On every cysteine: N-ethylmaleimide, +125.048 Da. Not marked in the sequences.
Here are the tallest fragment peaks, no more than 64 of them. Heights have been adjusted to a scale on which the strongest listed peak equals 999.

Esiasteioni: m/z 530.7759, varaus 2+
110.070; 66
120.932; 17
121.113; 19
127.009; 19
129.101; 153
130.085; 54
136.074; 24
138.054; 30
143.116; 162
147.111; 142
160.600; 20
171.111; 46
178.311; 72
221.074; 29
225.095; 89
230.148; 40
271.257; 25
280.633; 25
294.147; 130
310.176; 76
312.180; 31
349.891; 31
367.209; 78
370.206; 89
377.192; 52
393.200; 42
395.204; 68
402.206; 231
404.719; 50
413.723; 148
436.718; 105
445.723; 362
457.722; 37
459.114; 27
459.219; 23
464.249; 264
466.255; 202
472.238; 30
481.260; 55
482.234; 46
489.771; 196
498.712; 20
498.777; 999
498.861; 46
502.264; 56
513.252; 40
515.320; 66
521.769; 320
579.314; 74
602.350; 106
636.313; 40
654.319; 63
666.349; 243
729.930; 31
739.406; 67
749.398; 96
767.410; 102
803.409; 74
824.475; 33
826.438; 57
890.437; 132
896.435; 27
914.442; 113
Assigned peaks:
| m/z | ion |
|---|---|
| 110.070 | imm(H) |
| 129.101 | y1-H2O |
| 130.085 | y1-NH3 |
| 143.116 | a2 |
| 147.111 | y1 |
| 171.111 | b2 |
| 225.095 | int. SH |
| 230.148 | a3 |
| 294.147 | y2 |
| 367.209 | a4 |
| 370.206 | y7-CH4SO^2 |
| 377.192 | b4-H2O |
| 393.200 | y7-H2O^2 |
| 395.204 | b4 |
| 402.206 | y7^2 |
| 413.723 | y8-CH4SO^2 |
| 436.718 | y8-H2O^2 |
| 445.723 | y8^2 |
| 457.722 | b9^2 |
| 482.234 | b5 |
| 498.777 | prec-CH4SO^2 |
| 502.264 | y9^2 |
| 515.320 | y5-CH4SO |
| 521.769 | prec-H2O^2 |
| 579.314 | y5 |
| 602.350 | y6-CH4SO |
| 636.313 | b7-H2O |
| 654.319 | b7 |
| 666.349 | y6 |
| 739.406 | a8 |
| 749.398 | b8-H2O |
| 767.410 | b8 |
| 803.409 | y7 |
| 826.438 | y8-CH4SO |
| 890.437 | y8 |
| 896.435 | b9-H2O |
| 914.442 | b9 |
Possible sequences:
1) GLSHSATLM(+15.99)K - 99%
Formula: C44H77N13O15S
Precursor mass error: -1.0 ppm
Intensity explained: 77%
Cleavages seen: 8 of 9

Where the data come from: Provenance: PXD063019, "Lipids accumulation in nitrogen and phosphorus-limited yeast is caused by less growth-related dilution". Organisms in this study: Yarrowia lipolytica and Rhodotorula toruloides. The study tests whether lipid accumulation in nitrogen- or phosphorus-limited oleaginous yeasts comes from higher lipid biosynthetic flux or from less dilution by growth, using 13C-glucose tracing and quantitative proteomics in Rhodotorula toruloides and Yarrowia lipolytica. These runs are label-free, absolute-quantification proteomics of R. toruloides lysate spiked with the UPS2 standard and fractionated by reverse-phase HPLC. Recorded for this sample: strain: IFO0880; material: cells; method: label-free data-dependent acquisition, Orbitrap Fusion Lumos. Digestion was done with trypsin. Fragmentation mode: HCD.